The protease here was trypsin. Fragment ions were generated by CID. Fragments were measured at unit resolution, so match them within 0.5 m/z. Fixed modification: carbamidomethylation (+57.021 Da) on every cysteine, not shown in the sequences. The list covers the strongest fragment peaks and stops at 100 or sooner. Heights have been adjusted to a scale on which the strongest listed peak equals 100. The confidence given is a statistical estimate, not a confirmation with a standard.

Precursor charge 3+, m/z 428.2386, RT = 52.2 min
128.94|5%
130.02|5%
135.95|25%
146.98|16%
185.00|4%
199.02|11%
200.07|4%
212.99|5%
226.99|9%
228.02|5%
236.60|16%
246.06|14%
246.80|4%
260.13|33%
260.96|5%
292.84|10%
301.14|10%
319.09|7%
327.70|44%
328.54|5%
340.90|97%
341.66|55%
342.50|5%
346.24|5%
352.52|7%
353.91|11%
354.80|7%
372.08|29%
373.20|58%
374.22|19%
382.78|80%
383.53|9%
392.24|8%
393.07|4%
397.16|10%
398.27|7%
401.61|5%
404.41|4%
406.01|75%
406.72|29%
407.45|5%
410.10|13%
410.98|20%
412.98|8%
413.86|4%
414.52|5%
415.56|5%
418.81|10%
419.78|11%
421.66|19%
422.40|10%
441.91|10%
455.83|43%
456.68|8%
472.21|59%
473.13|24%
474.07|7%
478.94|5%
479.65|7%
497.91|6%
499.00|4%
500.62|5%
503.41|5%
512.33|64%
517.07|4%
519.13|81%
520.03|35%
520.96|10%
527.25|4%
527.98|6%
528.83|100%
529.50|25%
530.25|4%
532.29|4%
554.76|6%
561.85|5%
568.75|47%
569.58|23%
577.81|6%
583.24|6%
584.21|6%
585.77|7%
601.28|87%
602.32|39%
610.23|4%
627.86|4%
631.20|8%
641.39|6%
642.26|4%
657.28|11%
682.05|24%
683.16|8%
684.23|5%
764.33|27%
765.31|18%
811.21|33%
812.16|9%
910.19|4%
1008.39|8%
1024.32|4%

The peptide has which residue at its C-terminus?
Lysine, K.

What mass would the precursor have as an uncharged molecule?
The neutral mass is 1281.694 Da, from (m/z − 1.00728) × 3.

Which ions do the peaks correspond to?
146.98 [y1 +K]; 373.20 [y3 +IL]; 472.21 [y4 +V]; 236.60 [y4++]; 601.28 [y5 +E]; 301.14 [y5++]; 764.33 [y6 +Y]; 382.78 [y6++]; 577.81 [y10++]; 372.08 [b4]; 519.13 [b5 +F]; 811.21 [b7 +YE]; 406.01 [b7++]; 455.83 [b8++ +V]; 512.33 [b9++ +I]; 568.75 [b10++ +L]; 128.94 [y1-H2O]; 583.24 [y5-H2O]; 226.99 [b2-NH3]; 397.16 [b7-H2O++]; 260.13 [y2 or b5++]; 422.40 [precursor-H2O+++]; 135.95 [imm. Y]; 374.22 [y3 iso1]; 473.13 [y4 iso1]; 520.03 [b5 iso1]; 602.32 [y5 iso1]; 812.16 [b7 iso1]

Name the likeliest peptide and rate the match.
KDAGFYEVILK
Estimated confidence: 99%

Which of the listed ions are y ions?
y1, y3, y4, y5, y6 and y10.

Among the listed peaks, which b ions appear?
b4, b5, b7, b8, b9 and b10.